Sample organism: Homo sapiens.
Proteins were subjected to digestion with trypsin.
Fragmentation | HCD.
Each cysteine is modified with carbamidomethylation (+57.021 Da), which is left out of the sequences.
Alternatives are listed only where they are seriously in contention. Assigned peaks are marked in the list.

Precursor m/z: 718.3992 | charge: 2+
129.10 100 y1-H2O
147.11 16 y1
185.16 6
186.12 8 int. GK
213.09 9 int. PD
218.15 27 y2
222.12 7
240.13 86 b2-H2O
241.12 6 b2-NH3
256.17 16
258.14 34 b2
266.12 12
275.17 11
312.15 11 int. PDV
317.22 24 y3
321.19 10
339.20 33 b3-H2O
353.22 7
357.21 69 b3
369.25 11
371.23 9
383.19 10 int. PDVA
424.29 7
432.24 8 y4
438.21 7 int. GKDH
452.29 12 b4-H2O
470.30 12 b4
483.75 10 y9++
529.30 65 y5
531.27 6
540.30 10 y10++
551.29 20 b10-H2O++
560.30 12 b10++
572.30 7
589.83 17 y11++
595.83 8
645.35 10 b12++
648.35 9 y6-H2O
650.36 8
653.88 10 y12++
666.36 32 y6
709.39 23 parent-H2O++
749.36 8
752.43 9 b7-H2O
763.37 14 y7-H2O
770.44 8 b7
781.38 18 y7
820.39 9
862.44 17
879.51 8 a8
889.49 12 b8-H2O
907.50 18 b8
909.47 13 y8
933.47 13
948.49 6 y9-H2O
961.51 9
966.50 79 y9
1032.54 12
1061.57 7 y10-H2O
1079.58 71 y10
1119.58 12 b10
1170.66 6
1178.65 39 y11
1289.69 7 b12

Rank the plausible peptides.
EKVLGKDHPDVAK (99%)

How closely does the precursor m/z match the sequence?
Calc. m/z 718.3988, error +0.5 ppm.